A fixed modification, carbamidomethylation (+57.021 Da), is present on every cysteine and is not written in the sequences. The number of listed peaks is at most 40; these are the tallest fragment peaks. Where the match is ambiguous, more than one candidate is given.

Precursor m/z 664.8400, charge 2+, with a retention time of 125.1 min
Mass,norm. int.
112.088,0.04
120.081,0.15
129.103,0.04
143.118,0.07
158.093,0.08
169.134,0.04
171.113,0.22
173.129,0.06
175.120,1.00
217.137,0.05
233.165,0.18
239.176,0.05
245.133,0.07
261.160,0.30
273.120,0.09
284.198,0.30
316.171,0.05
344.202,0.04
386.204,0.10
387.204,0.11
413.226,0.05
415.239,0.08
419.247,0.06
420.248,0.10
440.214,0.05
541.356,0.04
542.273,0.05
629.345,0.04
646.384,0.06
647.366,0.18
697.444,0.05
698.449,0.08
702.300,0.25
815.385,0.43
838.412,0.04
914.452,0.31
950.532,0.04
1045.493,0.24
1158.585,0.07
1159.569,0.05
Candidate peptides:
1. VALMVLCETHR | 90%
Modified residues: only the fixed ones
Share of listed intensity explained: 64%
Bond coverage: 8 of 10
Protein: Histone-lysine N-methyltransferase EHMT2 (EHMT2, Q96KQ7)
Position in protein: 475-485
Observed mass: 1327.665 Da
Stretches of unproven order: V1-A2, T9-H10
Fragment ions:
112.09 imm(R-NH3)
143.12 a2
158.09 y1-NH3
171.11 b2
175.12 y1
217.14 int LM-CO
245.13 int LM
284.20 b3
316.17 int ALM
344.20 int LMV
413.23 y3
415.24 b4
542.27 y4
702.30 y5
815.39 y6
914.45 y7
1045.49 y8
1158.59 y9

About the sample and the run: The material is from Homo sapiens. The sample: strain: HEK293T; material: cells; method: Q Exactive, data-dependent MS/MS. Digestion enzyme: trypsin. Ion dissociation was performed by HCD.